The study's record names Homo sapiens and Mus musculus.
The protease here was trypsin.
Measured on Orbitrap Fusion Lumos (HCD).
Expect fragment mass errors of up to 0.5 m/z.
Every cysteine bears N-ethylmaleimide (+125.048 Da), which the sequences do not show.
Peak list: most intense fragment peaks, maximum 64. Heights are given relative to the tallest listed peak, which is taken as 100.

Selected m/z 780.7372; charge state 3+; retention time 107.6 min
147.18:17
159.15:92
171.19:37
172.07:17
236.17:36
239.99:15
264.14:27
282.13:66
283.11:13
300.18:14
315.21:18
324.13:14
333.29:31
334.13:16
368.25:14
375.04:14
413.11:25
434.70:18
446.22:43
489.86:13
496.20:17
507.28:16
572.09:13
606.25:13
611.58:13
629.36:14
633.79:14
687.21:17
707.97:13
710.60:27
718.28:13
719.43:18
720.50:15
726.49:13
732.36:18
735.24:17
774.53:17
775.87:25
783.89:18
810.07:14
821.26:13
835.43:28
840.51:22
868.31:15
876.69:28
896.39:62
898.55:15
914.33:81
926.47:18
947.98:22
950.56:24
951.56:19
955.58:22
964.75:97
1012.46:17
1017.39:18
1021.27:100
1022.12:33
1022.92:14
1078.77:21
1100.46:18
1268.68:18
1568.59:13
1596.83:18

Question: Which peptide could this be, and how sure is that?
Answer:
1) [Acetyl]-EKLTFLEEDDKDLYILWK: 0.85
2) anything else: 0.15

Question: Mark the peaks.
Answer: 147.18: y_1, 159.15: Imm-W, 282.13: b_2-H2O, 300.18: b_2, 315.21: y_2-H2O, 333.29: y_2, 413.11: b_3, 446.22: y_3, 496.20: b_4-H2O, 719.43: y_11++, 732.36: b_17+++, 774.53: b_6, 783.89: y_12++, 810.07: b_13++, 835.43: y_6, 840.51: y_13++, 914.33: y_14++, 947.98: b_15++, 950.56: y_7, 955.58: y_15-H2O++, 964.75: y_15++, 1021.27: y_16++, 1078.77: y_8

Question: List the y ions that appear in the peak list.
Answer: y1, y2, y3, y6, y7, y8, y11, y12, y13, y14, y15 and y16.

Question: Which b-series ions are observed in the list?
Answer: b2, b3, b6, b13, b15 and b17.

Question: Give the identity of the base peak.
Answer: m/z 1021.27 is assigned as y_16++, that is, the last 16 residues (LTFLEEDDKDLYILWK), charge 2+.

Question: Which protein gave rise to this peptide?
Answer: Dipeptidyl peptidase 3 (DPP3, Q9NY33, Homo sapiens), residues 422 to 439.